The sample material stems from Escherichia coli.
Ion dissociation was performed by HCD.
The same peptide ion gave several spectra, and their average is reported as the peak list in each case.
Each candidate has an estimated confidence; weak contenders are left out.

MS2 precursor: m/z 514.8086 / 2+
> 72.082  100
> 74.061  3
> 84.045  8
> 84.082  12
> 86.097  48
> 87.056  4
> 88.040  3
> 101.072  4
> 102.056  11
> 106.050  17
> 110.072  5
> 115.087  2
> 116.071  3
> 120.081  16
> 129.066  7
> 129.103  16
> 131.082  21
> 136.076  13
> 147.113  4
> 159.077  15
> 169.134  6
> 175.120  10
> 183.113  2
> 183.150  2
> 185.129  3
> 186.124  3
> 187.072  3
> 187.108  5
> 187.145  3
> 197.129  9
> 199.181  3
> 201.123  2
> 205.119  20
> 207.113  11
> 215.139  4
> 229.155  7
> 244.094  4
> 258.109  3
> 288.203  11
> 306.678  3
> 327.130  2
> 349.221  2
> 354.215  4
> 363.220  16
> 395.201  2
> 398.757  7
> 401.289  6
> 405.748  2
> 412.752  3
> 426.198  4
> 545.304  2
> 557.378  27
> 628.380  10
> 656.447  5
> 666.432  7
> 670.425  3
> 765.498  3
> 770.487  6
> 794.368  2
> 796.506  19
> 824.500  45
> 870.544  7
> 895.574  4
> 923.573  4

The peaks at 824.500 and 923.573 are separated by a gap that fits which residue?
The gap equals 99.073 and corresponds to valine (V), which has a residue mass of 99.068.

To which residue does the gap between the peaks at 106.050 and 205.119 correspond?
The step is 99.069; valine (V) has residue mass 99.068 and matches it.

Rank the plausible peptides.
SASIRIPVVS
ID confidence: 0.99
Close rivals: nothing close

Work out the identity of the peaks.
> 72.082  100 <imm(V)>
> 74.061  3 <none>
> 84.045  8 <none>
> 84.082  12 <none>
> 86.097  48 <imm(L/I)>
> 87.056  4 <none>
> 88.040  3 <y1-H2O>
> 101.072  4 <none>
> 102.056  11 <none>
> 106.050  17 <y1>
> 110.072  5 <none>
> 115.087  2 <none>
> 116.071  3 <none>
> 120.081  16 <none>
> 129.066  7 <none>
> 129.103  16 <none>
> 131.082  21 <a2>
> 136.076  13 <none>
> 147.113  4 <none>
> 159.077  15 <b2>
> 169.134  6 <int. PV-CO>
> 175.120  10 <none>
> 183.113  2 <int. SI-H2O>
> 183.150  2 <none>
> 185.129  3 <none>
> 186.124  3 <none>
> 187.072  3 <none>
> 187.108  5 <y2-H2O>
> 187.145  3 <none>
> 197.129  9 <int. PV>
> 199.181  3 <none>
> 201.123  2 <int. SI>
> 205.119  20 <y2>
> 207.113  11 <none>
> 215.139  4 <none>
> 229.155  7 <none>
> 244.094  4 <none>
> 258.109  3 <none>
> 288.203  11 <none>
> 306.678  3 <none>
> 327.130  2 <none>
> 349.221  2 <none>
> 354.215  4 <b7-H2O++>
> 363.220  16 <b7++>
> 395.201  2 <none>
> 398.757  7 <none>
> 401.289  6 <none>
> 405.748  2 <none>
> 412.752  3 <b8++>
> 426.198  4 <none>
> 545.304  2 <none>
> 557.378  27 <none>
> 628.380  10 <b6>
> 656.447  5 <none>
> 666.432  7 <none>
> 670.425  3 <y6>
> 765.498  3 <y7-H2O>
> 770.487  6 <none>
> 794.368  2 <none>
> 796.506  19 <a8>
> 824.500  45 <b8>
> 870.544  7 <y8>
> 895.574  4 <a9>
> 923.573  4 <b9>

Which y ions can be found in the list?
y1, y2, y6 and y8.